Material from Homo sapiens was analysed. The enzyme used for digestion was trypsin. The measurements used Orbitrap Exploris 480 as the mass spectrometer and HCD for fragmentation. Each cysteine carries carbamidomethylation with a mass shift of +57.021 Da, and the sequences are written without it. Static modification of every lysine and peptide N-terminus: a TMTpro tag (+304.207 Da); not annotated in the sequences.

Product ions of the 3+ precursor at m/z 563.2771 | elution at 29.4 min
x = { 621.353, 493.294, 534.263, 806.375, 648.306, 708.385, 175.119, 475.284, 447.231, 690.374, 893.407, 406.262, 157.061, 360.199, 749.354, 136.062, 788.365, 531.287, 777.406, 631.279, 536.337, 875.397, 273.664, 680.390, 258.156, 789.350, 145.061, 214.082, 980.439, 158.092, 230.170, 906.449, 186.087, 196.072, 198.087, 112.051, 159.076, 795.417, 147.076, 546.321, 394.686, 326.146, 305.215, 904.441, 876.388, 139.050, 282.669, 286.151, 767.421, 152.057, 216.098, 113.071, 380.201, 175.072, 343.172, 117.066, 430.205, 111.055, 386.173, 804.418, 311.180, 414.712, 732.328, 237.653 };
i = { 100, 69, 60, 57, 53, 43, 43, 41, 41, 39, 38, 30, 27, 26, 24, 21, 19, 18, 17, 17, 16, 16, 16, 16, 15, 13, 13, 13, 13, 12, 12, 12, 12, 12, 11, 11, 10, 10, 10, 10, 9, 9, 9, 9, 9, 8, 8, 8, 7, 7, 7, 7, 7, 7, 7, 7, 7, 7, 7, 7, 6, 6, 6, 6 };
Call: TSAGSSSGTNSSGQR
Reliability: 99%
Mods: only the fixed ones | Chemical formula: C58[13C]7H111N21[15N]2O29 | Mass error: +0.1 ppm | Cleavages seen: 12 of 14 | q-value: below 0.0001 | Source protein: AF4/FMR2 family member 4 (AFF4, Q9UHB7) | Residues: 136-150 | Species: Homo sapiens | Neutral mass: 1686.809 Da | Order not fixed by the main ion series: A3-G4, G13-Q14
Ion assignments: 117.066 (int. GS-CO) | 145.061 (int. GS) | 147.076 (int. SS-CO) | 157.061 (int. SS-H2O) | 158.092 (y1-NH3) | 159.076 (int. SA) | 175.072 (int. SS) | 175.119 (y1) | 186.087 (int. GQ) | 198.087 (int. TN-H2O) | 216.098 (int. TN) | 286.151 (y2-NH3) | 305.215 (intact tag) | 343.172 (y3-NH3) | 360.199 (y3) | 394.686 (y8-H2O(2+)) | 406.262 (b1) | 430.205 (y4-NH3) | 447.231 (y4) | 475.284 (b2-H2O) | 493.294 (b2) | 534.263 (y5) | 536.337 (a3) | 546.321 (b3-H2O) | 621.353 (b4) | 631.279 (y6-NH3) | 648.306 (y6) | 680.390 (a5) | 690.374 (b5-H2O) | 708.385 (b5) | 732.328 (y7-NH3) | 749.354 (y7) | 767.421 (a6) | 777.406 (b6-H2O) | 788.365 (y8-H2O) | 789.350 (y8-NH3) | 795.417 (b6) | 806.375 (y8) | 875.397 (y9-H2O) | 876.388 (y9-NH3) | 893.407 (y9) | 980.439 (y10)